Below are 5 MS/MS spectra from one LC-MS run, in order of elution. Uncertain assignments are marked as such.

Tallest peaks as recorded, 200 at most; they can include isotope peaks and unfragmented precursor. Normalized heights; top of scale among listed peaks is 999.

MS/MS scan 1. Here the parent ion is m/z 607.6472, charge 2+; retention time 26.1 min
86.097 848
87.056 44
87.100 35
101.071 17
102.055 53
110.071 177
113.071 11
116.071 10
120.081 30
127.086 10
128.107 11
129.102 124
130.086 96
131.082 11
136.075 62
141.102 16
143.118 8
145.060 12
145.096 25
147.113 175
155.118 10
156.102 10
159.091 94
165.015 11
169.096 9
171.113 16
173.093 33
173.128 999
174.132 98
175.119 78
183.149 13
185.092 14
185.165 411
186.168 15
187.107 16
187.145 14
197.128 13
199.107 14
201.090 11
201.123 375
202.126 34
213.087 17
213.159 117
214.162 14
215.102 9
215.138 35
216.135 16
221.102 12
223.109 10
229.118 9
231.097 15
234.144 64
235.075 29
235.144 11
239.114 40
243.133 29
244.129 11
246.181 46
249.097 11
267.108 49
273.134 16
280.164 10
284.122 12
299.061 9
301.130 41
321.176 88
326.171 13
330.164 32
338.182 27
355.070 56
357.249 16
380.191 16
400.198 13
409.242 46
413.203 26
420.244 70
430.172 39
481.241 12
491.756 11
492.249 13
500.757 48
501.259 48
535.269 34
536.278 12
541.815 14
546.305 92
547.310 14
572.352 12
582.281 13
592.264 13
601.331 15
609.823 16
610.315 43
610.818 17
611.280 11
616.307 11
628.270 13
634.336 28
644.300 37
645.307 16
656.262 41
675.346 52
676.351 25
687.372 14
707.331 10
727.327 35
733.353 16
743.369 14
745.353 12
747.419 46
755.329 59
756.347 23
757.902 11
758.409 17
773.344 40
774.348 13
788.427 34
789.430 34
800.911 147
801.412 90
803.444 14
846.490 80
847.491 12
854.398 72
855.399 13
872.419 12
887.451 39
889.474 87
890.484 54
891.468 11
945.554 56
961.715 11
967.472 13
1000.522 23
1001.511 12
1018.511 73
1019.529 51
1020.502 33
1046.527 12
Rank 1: no peptide assigned

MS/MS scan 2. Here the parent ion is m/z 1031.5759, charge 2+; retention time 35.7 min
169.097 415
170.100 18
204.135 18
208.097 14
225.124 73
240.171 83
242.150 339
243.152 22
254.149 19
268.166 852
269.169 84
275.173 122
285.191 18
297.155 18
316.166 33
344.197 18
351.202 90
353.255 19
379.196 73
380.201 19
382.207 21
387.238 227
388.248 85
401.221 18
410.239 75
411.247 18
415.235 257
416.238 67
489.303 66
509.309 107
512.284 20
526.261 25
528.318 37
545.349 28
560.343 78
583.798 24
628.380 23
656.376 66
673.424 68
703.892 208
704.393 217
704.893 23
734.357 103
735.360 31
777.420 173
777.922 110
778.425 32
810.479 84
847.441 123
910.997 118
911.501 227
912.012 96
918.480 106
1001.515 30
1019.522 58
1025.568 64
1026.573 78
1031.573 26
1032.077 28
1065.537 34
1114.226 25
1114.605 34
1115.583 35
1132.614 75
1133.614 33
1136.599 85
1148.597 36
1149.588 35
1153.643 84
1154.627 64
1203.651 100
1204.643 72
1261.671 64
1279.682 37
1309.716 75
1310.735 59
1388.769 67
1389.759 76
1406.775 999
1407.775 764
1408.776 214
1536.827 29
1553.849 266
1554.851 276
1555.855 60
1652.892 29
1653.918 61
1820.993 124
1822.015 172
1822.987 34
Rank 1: unknown

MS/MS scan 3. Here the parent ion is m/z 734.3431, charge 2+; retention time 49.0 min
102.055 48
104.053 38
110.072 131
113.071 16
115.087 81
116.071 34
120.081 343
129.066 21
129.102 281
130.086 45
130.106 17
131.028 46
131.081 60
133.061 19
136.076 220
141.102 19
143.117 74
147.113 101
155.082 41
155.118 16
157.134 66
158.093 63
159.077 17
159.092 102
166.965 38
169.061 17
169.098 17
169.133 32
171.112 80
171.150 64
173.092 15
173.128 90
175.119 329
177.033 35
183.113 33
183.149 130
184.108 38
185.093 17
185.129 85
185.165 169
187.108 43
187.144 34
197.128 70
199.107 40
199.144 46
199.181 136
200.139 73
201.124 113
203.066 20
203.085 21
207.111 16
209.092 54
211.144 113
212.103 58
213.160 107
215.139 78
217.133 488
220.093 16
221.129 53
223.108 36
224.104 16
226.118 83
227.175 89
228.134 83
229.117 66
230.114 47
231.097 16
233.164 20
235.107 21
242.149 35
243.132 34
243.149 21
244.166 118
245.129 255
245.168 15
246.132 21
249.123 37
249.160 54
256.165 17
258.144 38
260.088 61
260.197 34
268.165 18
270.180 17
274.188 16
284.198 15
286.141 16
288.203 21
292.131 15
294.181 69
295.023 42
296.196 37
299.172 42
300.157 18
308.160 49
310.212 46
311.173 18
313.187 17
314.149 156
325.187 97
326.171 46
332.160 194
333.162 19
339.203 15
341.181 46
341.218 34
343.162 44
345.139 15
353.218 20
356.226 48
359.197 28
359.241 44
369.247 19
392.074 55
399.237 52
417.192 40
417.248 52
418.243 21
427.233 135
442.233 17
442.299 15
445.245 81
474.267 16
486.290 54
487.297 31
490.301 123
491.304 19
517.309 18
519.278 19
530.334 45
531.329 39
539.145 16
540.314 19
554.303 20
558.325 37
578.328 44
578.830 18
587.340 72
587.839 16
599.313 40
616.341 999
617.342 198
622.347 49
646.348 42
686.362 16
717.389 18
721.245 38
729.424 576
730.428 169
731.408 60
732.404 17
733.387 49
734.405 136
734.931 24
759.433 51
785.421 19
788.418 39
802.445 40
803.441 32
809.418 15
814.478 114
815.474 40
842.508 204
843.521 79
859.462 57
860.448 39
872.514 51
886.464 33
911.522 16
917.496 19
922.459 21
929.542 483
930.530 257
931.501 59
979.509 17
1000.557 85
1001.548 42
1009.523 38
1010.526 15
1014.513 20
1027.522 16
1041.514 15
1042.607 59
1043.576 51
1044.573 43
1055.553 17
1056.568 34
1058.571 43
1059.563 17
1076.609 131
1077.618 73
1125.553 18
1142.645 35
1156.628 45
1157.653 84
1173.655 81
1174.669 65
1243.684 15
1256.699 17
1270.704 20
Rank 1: unassigned

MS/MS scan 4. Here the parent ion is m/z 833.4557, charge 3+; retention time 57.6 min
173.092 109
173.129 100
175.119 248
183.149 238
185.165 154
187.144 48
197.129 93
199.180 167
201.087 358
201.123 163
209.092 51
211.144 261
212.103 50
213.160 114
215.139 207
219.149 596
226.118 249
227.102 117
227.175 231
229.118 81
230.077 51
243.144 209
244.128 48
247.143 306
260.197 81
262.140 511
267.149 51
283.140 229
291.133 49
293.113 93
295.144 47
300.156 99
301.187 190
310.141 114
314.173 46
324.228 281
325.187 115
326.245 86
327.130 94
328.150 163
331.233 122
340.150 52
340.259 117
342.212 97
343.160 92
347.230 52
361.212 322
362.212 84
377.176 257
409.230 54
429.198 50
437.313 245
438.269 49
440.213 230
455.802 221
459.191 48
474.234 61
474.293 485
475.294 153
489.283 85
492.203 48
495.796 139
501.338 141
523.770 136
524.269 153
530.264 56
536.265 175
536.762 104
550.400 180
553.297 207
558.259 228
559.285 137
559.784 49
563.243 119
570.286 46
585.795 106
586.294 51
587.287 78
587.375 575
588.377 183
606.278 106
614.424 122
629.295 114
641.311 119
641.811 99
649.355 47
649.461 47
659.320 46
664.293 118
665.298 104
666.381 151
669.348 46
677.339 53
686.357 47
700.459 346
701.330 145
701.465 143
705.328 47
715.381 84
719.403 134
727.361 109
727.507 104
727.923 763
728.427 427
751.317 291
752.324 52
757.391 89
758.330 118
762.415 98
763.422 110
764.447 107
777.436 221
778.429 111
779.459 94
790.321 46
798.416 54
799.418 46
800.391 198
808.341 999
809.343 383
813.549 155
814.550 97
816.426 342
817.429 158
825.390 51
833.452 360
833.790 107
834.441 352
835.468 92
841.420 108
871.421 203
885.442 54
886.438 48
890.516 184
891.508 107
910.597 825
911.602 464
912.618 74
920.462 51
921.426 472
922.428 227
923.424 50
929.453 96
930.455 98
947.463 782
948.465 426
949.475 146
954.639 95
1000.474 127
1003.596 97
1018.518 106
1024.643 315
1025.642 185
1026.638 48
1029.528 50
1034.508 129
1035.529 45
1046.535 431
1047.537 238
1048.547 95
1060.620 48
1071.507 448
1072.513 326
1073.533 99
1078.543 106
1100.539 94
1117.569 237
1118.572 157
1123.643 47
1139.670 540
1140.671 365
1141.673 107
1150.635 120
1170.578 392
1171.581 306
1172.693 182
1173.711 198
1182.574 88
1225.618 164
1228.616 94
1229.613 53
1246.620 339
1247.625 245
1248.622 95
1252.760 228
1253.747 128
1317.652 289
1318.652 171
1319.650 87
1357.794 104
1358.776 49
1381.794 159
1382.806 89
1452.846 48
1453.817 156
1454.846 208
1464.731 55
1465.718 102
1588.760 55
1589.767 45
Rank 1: no confident match

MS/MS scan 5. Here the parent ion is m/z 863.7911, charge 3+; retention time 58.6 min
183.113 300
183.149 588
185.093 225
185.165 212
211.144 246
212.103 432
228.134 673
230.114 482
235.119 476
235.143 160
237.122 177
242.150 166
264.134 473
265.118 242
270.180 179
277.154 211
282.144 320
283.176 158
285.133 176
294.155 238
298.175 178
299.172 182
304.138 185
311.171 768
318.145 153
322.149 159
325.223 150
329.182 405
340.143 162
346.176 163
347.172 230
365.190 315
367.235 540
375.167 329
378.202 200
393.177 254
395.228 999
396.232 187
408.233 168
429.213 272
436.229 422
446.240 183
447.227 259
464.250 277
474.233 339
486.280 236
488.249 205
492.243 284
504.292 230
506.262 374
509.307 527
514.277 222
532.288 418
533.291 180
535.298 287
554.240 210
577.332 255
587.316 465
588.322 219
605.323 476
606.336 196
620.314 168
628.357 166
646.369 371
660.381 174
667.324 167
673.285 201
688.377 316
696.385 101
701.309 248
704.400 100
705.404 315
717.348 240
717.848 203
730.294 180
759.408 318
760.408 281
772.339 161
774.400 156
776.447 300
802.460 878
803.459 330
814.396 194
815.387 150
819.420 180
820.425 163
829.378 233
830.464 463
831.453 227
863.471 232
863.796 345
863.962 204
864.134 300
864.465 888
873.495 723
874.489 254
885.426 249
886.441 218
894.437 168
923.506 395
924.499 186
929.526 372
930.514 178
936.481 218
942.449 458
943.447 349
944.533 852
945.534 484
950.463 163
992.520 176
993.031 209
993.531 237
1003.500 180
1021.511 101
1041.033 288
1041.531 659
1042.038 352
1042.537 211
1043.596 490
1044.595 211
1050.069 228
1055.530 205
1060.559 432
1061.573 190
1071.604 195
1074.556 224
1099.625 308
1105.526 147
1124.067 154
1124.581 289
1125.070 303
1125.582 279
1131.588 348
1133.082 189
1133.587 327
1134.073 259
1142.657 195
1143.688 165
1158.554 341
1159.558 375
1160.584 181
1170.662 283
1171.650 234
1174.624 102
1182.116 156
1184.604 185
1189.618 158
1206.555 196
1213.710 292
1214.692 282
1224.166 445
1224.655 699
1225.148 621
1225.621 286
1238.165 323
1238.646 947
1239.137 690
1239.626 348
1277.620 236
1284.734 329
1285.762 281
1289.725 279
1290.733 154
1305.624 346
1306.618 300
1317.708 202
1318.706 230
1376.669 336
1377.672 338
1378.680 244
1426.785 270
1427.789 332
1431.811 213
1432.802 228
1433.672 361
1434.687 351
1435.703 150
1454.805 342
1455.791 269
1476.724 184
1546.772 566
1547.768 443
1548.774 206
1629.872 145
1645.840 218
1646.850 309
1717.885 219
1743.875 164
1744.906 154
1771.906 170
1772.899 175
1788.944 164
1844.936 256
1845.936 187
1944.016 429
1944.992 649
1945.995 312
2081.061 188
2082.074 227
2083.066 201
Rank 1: unassigned

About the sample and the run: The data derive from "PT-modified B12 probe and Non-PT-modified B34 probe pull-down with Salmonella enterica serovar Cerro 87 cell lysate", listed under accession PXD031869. Sampled organism(s): Salmonella enterica subsp. enterica serovar Cerro. Pull-down of proteins from Salmonella enterica serovar Cerro 87 lysate using biotinylated DNA probes with or without phosphorothioate (PT) modification. The design compares proteins bound to the PT-modified probe (B12) with those bound to the non-PT probe (B34), which has the same sequence. Experimental condition: strain: Cerro 87; material: cell lysate pull-down; medium: LB; treatment: PT-modified DNA probe B12 pull-down. Digested with trypsin. The experiment used Q Exactive as its mass spectrometer.